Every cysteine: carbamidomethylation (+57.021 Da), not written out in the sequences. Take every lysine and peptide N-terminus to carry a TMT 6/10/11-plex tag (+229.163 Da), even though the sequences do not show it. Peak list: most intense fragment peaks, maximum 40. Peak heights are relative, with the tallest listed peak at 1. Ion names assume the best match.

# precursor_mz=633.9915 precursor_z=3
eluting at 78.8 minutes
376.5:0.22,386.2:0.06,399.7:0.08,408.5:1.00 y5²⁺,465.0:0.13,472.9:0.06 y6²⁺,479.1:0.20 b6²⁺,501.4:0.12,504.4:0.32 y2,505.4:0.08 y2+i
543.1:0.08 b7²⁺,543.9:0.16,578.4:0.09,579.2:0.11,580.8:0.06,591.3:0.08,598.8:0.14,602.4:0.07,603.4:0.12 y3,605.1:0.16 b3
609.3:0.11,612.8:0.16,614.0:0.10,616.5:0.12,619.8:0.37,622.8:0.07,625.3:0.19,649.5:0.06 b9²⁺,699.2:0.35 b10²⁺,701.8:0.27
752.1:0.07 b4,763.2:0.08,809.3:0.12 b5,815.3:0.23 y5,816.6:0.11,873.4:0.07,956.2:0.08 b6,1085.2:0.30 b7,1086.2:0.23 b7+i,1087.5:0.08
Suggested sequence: M(+15.99)IDM(+15.99)GFEPDVQK (0.99)
Molecular formula: C77[13C]8H136N16[15N]2O26S2
Theoretical neutral mass: 1898.9524 Da
Precursor error: +0.2 ppm
Intensity explained: 53%
Bonds covered: 7 of 11
Protein: Probable ATP-dependent RNA helicase DDX23 (DDX23, Q9BUQ8)
Protein positions: 554-565
Protein's organism: Homo sapiens
Order taken from the database: M1-D3, P8-D9, Q11-K12

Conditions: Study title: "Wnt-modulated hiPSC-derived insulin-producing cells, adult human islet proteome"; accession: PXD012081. Species of origin: Homo sapiens. Conditions of this sample: run type: fraction series; material: hiPSC-derived pancreatic endocrine cells and adult pancreatic islets (mixed in TMT pool); extract: basic pH reversed-phase peptide fraction. The proteins were cleaved with trypsin. How were the spectra acquired? On Orbitrap Fusion, using CID. Fragment masses are of low resolution, good to about 0.5 m/z.